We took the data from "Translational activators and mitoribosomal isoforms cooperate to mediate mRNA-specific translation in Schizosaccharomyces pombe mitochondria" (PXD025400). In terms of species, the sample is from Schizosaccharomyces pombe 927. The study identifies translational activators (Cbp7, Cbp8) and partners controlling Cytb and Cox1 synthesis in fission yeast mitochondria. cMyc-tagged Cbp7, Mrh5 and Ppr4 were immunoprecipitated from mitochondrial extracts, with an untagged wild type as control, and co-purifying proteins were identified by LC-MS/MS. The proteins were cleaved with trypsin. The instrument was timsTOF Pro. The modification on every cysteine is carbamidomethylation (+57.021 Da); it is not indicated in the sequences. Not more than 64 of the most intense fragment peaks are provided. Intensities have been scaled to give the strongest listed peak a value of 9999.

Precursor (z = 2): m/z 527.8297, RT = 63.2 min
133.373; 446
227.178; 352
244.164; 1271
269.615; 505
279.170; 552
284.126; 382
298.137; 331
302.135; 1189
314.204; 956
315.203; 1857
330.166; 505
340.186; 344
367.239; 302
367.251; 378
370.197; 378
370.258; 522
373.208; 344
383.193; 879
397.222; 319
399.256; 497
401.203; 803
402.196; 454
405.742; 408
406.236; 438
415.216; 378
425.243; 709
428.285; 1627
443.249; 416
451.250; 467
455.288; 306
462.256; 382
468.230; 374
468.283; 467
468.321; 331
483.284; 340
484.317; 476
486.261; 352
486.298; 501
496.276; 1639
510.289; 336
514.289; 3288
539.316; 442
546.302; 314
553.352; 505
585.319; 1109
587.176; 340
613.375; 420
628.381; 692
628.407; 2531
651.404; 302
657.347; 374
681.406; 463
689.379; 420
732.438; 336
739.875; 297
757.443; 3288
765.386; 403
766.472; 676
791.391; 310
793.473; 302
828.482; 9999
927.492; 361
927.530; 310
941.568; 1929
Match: LLAETVLAPK
Confidence in the match: 0.99
Modified residues: none | Theoretical neutral mass: 1053.6434 Da | Cleavages seen: 7 of 9 | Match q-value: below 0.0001 | Observed mass: 1053.645 Da | Residues the ladder does not order: T5-V6, P9-K10
Labelled peaks:
- y8+, 828.482
- y7+, 757.443
- y6+, 628.407
- y9+, 941.568
- y3+, 315.203
- y4+, 428.285
- y2+, 244.164
- AET internal, 302.135
- AETV internal, 401.203
- ETV internal, 330.166
- y8-NH3++, 406.236
- ETVL internal, 443.249
- y8-H2O++, 405.742
- AET-H2O internal, 284.126
- LAET internal, 415.216
- b2+, 227.178
- b5-H2O+, 510.289
- b8-H2O+, 793.473